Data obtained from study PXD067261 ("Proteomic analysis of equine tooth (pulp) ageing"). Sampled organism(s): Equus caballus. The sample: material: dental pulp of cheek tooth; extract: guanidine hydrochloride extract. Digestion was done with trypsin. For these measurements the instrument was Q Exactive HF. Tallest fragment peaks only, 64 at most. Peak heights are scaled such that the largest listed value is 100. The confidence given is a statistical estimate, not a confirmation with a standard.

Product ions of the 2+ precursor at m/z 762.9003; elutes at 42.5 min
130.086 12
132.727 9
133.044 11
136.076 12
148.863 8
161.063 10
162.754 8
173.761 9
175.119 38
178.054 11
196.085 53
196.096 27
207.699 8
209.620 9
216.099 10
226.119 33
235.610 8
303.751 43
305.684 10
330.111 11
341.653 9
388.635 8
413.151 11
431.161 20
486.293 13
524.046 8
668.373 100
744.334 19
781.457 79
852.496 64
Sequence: C(pyrocam)SVTNKALPAPVER (confidence 0.40)
Marked peaks:
| m/z | ion |
|---|---|
| 668.373 | y6 |
| 781.457 | y7 |
| 852.496 | y8 |
| 175.119 | y1 |
| 431.161 | b4 |
| 744.334 | b7 |
| 330.111 | b3 |
| 413.151 | b4-H2O |
| 216.099 | internal TN |